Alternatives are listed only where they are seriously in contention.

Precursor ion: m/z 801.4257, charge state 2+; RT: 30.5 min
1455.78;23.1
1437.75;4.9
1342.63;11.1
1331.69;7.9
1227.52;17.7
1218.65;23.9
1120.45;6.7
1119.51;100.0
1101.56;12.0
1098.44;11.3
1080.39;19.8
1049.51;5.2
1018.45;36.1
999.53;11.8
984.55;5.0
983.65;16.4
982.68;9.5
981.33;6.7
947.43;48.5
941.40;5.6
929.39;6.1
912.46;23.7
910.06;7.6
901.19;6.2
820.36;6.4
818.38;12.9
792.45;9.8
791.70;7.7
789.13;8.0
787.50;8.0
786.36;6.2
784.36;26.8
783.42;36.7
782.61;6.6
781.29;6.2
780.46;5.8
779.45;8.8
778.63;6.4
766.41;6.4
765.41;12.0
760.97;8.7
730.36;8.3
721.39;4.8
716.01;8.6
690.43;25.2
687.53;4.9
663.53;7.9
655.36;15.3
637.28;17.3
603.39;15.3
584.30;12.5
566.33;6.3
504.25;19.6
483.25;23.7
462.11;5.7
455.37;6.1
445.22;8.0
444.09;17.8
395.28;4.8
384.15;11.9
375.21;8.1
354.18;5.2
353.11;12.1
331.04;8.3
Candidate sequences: {"AAQLVTAEQSVEDLK": "99%"}
Modified residues: none | Monoisotopic mass: 1600.8308 Da | Precursor mass error: +3.8 ppm | Source protein: PspA protein (pspA, P9WHP5) | Residues: 106-120 | Taxon: Mycobacterium tuberculosis | Precursor neutral mass: 1600.837 Da | Cleavage: one end was not made by the enzyme | Order not fixed by the main ion series: none
Identified fragments: y10+ 1119.51; y8+ 947.43; y9+ 1018.45; y6+ 690.43; y11+ 1218.65; b5+ 483.25; b9+ 912.46; b14+ 1455.78; y4+ 504.25; b12+ 1227.52; b7-H2O+ 637.28; b7+ 655.36; y5+ 603.39; y7+ 818.38; b6+ 584.30; y10-H2O+ 1101.56; b4+ 384.15; b10+ 999.53; b11+ 1098.44; b13+ 1342.63; parent-H2O++ 792.45; y13++ 730.36; y3+ 375.21; y12+ 1331.69; b10-H2O+ 981.33; y10+ 13C 1120.45; b6-H2O+ 566.33; a5+ 455.37; y8-H2O+ 929.39; b14-H2O+ 1437.75; y13-H2O++ 721.39

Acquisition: Sample species: Mycobacterium tuberculosis variant bovis BCG. The sample: strain: BCG; material: membrane vesicles; extract: SDS-PAGE in-gel tryptic digest. The peptides result from digestion with trypsin. Instrument for these spectra: LTQ Orbitrap Velos Pro. Low-resolution MS/MS; allow 0.5 m/z on fragment masses.